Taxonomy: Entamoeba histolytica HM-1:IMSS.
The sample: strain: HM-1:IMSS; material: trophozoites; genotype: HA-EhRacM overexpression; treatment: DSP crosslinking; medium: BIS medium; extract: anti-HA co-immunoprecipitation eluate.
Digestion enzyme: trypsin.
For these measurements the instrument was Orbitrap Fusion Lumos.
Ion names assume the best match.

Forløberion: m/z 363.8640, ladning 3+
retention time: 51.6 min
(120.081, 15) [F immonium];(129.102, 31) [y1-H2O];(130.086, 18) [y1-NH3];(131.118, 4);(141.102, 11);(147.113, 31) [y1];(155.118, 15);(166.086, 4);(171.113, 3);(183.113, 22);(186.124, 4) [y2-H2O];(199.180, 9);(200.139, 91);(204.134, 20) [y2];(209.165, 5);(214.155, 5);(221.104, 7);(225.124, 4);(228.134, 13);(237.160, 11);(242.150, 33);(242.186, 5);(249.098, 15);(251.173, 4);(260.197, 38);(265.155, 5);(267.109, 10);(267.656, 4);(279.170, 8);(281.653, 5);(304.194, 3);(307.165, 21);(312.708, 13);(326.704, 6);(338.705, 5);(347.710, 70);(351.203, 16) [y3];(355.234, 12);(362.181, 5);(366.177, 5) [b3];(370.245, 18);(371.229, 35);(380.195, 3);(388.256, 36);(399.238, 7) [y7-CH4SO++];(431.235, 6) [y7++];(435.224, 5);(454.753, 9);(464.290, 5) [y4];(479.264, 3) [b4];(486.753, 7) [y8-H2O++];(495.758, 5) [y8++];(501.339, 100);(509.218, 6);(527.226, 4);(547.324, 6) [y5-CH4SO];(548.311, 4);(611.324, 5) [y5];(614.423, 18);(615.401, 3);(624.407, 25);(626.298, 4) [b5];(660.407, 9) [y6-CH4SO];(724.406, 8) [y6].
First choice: VEHLM[+15.9949]IFGK (99%)
Chemical formula: C50H80N12O13S
Precursor error: +1.2 ppm
Explained intensity: 22%
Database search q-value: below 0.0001
Organism: Entamoeba histolytica
Residues whose order the peaks leave open: none